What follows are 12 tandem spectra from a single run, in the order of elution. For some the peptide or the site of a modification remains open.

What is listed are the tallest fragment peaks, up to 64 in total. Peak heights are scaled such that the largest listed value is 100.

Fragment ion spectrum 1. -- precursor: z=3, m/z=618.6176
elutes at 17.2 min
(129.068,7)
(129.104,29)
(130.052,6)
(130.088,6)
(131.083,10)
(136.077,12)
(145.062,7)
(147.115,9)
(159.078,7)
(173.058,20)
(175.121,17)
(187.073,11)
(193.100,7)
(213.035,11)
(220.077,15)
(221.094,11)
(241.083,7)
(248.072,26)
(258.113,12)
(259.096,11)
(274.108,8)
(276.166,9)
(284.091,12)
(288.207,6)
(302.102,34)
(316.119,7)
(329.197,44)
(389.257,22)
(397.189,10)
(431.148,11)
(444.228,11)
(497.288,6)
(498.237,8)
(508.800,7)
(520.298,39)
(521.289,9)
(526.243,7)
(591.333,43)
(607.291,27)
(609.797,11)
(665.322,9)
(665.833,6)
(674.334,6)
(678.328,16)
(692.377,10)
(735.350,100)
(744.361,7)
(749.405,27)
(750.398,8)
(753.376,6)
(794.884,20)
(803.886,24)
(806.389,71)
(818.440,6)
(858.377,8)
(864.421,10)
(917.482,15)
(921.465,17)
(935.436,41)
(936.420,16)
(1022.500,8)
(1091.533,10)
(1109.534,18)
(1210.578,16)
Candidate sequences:
  SC[+57.0215]TSAHTSTGDGTAMITR [confident]
Modifications: carbamidomethylation on C2 | Taxon: Homo sapiens | Peptide ends: one end was not made by the enzyme
Assigned peaks: 175.121 [y1] | 220.077 [a2] | 248.072 [b2] | 276.166 [y2] | 389.257 [y3] | 397.189 [TSAH internal] | 520.298 [y4] | 591.333 [y5] | 665.322 [y13-H2O++] | 674.334 [y13++] | 692.377 [y6] | 744.361 [y15-H2O++] | 749.405 [y7] | 794.884 [y16-H2O++] | 803.886 [y16++] | 864.421 [y8] | 921.465 [y9] | 1022.500 [y10] | 1091.533 [y11-H2O] | 1109.534 [y11] | 1210.578 [y12]

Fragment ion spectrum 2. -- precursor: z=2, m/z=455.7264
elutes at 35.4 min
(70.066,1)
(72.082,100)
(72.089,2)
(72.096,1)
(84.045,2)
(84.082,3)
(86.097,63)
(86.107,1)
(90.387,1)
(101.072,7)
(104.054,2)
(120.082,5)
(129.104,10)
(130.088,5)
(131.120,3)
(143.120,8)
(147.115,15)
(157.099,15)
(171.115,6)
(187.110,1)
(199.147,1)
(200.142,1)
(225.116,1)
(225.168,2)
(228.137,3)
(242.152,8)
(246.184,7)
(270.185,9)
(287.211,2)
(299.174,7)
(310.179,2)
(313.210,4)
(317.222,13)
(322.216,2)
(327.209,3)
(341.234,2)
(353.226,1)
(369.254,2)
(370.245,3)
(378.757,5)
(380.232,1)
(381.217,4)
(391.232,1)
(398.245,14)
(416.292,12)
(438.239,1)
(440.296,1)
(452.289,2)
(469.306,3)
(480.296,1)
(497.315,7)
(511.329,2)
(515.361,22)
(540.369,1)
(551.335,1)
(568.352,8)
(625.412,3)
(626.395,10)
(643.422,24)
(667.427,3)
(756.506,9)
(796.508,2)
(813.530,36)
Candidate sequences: no peptide assigned

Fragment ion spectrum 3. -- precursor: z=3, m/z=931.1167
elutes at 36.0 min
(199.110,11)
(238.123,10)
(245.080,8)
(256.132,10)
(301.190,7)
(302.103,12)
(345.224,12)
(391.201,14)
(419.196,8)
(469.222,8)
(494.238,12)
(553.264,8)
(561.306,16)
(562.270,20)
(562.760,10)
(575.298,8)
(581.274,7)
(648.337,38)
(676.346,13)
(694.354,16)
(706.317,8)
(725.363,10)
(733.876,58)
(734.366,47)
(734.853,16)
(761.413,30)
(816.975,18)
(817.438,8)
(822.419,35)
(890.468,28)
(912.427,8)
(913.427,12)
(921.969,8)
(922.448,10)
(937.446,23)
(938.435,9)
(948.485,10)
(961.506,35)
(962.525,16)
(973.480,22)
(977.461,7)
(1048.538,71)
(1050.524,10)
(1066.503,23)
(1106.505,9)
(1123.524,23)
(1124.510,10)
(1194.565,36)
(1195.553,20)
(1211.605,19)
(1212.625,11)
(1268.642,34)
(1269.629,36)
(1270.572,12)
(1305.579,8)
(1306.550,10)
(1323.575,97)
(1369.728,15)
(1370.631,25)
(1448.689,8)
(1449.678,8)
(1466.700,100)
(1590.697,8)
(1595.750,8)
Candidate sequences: not identified

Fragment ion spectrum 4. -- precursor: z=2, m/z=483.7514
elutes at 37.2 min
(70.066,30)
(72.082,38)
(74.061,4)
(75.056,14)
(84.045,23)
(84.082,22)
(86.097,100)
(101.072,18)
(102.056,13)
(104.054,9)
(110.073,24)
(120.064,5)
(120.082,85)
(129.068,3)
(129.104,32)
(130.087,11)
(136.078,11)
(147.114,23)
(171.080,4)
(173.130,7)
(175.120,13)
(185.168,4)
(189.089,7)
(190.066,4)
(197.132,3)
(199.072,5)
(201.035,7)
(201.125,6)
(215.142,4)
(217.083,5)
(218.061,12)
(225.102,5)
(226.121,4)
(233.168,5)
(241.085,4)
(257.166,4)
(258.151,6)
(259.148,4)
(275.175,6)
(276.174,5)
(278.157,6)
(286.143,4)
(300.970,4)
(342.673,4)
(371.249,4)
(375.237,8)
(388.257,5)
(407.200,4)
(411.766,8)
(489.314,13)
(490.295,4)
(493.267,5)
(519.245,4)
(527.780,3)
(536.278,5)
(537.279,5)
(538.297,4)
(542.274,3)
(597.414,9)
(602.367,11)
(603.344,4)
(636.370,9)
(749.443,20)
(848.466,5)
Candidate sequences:
  GC[+57.0215]FNLSIR [possible]
Assigned peaks: 86.097 [imm L/I] | 120.082 [imm F] | 175.120 [y1] | 190.066 [a2] | 218.061 [b2] | 375.237 [y3] | 602.367 [y5] | 749.443 [y6]

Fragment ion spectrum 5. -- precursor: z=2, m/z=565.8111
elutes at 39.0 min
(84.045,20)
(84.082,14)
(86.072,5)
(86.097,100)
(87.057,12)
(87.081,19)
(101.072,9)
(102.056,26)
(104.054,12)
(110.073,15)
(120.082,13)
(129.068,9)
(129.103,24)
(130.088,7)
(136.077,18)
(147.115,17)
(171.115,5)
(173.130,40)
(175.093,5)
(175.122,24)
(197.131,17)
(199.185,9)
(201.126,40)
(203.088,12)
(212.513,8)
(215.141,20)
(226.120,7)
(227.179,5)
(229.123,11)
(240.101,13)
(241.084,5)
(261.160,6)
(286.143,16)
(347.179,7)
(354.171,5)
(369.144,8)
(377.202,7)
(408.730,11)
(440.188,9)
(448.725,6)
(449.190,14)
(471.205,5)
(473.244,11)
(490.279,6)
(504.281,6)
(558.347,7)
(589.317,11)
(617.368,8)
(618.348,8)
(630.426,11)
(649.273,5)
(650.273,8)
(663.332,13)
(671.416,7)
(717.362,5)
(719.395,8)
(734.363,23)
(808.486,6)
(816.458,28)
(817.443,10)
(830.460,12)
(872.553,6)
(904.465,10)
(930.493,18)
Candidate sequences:
  SINPTQLMAR [confident]
Modifications: none | Taxon: Homo sapiens | Peptide ends: one end was not made by the enzyme
Assigned peaks: 84.045 [imm Q-NH3] | 86.097 [imm L/I] | 87.057 [imm N] | 101.072 [imm Q] | 104.054 [imm M] | 173.130 [a2] | 175.122 [y1] | 201.126 [b2] | 377.202 [y3] | 408.730 [y7++] | 618.348 [y5] | 719.395 [y6] | 816.458 [y7] | 930.493 [y8]

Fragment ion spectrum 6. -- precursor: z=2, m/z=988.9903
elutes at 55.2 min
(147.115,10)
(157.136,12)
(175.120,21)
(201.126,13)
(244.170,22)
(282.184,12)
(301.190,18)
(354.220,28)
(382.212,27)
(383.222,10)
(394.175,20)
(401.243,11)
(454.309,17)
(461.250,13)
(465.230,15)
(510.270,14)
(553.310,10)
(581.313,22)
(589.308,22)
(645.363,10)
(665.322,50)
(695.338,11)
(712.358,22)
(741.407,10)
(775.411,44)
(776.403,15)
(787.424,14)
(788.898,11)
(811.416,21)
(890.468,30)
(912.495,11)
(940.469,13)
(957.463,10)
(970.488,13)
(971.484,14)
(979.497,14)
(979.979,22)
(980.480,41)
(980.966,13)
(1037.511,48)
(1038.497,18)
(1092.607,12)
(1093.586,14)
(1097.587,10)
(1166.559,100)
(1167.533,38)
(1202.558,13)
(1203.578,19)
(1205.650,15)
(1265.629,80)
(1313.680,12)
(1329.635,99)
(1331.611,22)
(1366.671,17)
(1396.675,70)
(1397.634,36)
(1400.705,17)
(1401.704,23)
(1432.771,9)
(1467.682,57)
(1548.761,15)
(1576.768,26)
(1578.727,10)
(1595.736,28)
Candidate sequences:
  KN[-17.0265]GVQAMVEFDSVQSAQR [likely]
Assigned peaks: 175.120 [y1] | 382.212 [b4] | 461.250 [y4] | 510.270 [b5] | 553.310 [a6] | 581.313 [b6] | 589.308 [y5] | 712.358 [b7] | 775.411 [y7] | 811.416 [b8] | 940.469 [b9] | 979.979 [p-H2O++] | 980.480 [p-NH3++] | 1037.511 [y9] | 1166.559 [y10] | 1202.558 [b11] | 1265.629 [y11] | 1396.675 [y12] | 1467.682 [y13] | 1578.727 [y14-NH3] | 1595.736 [y14]

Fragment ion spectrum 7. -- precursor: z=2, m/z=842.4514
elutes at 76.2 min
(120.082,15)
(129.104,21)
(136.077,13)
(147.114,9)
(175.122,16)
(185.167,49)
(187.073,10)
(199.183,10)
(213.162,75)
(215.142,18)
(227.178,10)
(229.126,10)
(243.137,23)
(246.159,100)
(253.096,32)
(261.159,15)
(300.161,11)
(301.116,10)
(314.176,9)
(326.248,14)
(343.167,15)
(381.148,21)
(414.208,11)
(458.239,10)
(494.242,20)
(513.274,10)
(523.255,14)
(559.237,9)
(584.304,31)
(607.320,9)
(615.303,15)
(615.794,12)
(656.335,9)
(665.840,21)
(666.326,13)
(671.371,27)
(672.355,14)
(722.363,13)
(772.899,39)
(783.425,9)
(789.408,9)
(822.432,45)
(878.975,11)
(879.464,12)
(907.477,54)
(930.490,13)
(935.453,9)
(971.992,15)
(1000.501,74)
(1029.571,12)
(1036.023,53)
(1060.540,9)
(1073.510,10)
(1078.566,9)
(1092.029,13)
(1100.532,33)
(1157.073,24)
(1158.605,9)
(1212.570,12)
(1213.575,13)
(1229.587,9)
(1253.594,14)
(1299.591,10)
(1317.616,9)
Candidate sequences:
  DHQLIQEALIFDNK [probable]
Modifications: none | Taxon: Homo sapiens | Peptide ends: one end was not made by the enzyme
Assigned peaks: 120.082 [imm F] | 129.104 [y1-H2O] | 147.114 [y1] | 253.096 [b2] | 261.159 [y2] | 381.148 [b3] | 494.242 [b4] | 523.255 [y4] | 607.320 [b5] | 935.453 [b8] | 1060.540 [y9-NH3]

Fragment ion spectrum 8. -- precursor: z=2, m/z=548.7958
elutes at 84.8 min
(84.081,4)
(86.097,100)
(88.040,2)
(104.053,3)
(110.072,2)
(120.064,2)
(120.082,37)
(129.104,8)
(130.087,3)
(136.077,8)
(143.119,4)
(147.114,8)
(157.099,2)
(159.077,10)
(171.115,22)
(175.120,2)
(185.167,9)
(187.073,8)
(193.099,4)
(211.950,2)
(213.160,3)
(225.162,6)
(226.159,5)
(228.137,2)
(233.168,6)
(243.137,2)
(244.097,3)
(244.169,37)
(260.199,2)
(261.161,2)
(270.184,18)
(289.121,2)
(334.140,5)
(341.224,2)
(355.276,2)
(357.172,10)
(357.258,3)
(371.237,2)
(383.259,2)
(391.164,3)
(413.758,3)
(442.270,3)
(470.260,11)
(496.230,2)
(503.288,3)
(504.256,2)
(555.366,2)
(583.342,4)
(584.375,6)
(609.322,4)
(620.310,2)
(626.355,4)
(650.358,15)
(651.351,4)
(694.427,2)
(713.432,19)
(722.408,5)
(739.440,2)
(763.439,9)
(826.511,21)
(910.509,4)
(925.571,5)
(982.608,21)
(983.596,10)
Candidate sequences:
  DAFLFNELK [probable]
Modifications: none | Taxon: Homo sapiens | Peptide ends: one end was not made by the enzyme
Assigned peaks: 84.081 [imm K-NH3] | 86.097 [imm L/I] | 88.040 [a1] | 120.082 [imm F] | 129.104 [y1-H2O] | 130.087 [y1-NH3] | 147.114 [y1] | 159.077 [a2] | 187.073 [b2] | 260.199 [y2] | 334.140 [b3] | 371.237 [y3-H2O] | 391.164 [FNE internal] | 503.288 [y4] | 650.358 [y5] | 763.439 [y6] | 910.509 [y7]

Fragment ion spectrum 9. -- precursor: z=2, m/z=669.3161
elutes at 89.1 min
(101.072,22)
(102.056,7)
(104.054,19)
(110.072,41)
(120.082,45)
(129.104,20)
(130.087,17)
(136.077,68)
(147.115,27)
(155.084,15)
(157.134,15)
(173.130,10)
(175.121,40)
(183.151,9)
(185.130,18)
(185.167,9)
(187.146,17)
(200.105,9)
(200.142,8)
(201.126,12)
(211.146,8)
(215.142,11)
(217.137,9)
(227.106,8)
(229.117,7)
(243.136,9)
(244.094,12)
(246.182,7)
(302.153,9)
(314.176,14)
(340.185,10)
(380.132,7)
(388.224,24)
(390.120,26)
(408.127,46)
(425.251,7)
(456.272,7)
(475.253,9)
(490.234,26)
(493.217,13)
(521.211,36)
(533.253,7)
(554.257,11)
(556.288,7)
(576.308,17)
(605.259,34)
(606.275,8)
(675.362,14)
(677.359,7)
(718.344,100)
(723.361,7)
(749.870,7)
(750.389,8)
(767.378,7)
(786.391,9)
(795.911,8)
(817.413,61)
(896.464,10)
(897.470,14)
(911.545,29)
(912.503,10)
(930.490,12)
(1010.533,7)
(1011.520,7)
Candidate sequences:
  C[+39.9949]TYLVLDEADR [likely]
Assigned peaks: 102.056 [imm E] | 136.077 [imm Y] | 175.121 [y1] | 380.132 [a3] | 390.120 [b3-H2O] | 408.127 [b3] | 490.234 [y4] | 493.217 [a4] | 521.211 [b4] | 605.259 [y5] | 718.344 [y6] | 817.413 [y7] | 930.490 [y8]

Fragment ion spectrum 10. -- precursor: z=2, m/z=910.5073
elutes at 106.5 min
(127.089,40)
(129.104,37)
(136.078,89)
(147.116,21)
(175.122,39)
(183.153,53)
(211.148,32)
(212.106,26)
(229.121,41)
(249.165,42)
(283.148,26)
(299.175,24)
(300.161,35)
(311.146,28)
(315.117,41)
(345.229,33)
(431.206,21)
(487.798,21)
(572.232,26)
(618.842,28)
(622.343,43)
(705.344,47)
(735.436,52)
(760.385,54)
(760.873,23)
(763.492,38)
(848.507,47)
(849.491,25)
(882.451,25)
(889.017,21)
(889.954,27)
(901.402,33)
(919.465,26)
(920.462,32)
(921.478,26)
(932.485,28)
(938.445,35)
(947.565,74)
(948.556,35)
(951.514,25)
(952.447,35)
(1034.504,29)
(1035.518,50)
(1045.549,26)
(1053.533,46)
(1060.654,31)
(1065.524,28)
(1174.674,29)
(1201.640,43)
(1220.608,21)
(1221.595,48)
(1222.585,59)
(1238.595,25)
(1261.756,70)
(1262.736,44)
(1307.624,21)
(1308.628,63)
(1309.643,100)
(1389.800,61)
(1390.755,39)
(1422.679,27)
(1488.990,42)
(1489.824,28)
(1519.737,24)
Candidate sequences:
  K[+43.0058]C[+57.0215]VQSNIVLLTQAFR [probable]
Modifications: carbamylation on K1 and carbamidomethylation on C2 | Taxon: Homo sapiens
Assigned peaks: 175.122 [y1] | 315.117 [b2-NH3] | 431.206 [b3] | 622.343 [y5] | 848.507 [y7] | 947.565 [y8] | 1060.654 [y9] | 1174.674 [y10] | 1261.756 [y11] | 1389.800 [y12]

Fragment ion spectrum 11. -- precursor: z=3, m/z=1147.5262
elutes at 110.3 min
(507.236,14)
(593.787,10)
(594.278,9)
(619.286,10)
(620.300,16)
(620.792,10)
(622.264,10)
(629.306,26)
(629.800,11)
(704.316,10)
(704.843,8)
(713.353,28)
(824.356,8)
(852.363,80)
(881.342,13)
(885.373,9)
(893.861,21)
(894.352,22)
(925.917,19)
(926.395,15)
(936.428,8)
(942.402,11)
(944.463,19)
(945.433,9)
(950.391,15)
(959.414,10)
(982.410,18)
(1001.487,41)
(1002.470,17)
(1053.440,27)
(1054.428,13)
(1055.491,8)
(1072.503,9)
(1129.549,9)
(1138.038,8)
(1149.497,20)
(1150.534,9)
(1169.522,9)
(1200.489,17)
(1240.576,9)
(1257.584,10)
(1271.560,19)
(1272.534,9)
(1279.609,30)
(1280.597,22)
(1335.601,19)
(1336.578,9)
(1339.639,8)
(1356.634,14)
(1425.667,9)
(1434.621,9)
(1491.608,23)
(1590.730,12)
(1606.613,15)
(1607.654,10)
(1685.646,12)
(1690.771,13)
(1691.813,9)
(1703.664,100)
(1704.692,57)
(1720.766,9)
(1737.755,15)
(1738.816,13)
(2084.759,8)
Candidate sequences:
  QSFTGHVSDINAVSFFPN[+0.9840]GYAFATGSDDATC[+57.0215]R [probable]
Modifications: deamidation on N18 and carbamidomethylation on C31 | Taxon: Homo sapiens
Assigned peaks: 507.236 [y4] | 593.787 [b11++] | 620.300 [b12-H2O++] | 620.792 [b12-NH3++] | 622.264 [y5] | 629.306 [b12++] | 713.353 [b14-H2O++] | 852.363 [y16++] | 881.342 [y8] | 942.402 [b9-NH3] | 959.414 [b9] | 1053.440 [y10] | 1055.491 [b10-NH3] | 1072.503 [b10] | 1169.522 [b11-NH3] | 1200.489 [y11] | 1240.576 [b12-NH3] | 1257.584 [b12] | 1280.597 [b24++] | 1339.639 [b13-NH3] | 1356.634 [b13] | 1425.667 [b14-H2O] | 1434.621 [y13] | 1491.608 [y14] | 1590.730 [b15] | 1606.613 [y15] | 1703.664 [y16] | 1720.766 [b16-NH3]

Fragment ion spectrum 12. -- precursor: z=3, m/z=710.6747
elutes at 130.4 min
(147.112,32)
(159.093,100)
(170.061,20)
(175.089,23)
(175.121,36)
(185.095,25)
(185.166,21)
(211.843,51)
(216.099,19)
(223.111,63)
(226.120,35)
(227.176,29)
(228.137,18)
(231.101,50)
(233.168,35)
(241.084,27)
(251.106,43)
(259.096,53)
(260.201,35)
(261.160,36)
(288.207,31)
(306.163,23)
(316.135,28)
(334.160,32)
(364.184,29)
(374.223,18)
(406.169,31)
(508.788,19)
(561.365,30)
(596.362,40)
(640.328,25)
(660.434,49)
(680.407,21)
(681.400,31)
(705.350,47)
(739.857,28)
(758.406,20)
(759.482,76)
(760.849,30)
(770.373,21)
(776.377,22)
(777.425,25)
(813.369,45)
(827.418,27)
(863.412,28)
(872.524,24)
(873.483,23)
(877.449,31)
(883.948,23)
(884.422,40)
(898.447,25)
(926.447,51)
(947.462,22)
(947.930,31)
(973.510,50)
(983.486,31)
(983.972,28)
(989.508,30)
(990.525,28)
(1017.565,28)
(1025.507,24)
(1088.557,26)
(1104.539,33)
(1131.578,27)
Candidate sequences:
  EEFWEMFDGSLYHK[+43.0058]LR [probable]
Modifications: carbamylation on K14 | Taxon: Homo sapiens
Assigned peaks: 159.093 [imm W] | 175.121 [y1] | 231.101 [a2] | 241.084 [b2-H2O] | 259.096 [b2] | 288.207 [y2] | 406.169 [b3] | 508.788 [y8++] | 596.362 [y4] | 705.350 [y11++] | 872.524 [y6] | 1131.578 [y9]

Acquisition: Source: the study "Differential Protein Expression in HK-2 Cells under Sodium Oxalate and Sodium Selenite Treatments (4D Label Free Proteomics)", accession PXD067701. Sample source (organism): Homo sapiens. Experimental condition: strain: HK-2; material: cells. Digestion protease: trypsin. The spectra come from Q Exactive, and fragmentation was by HCD.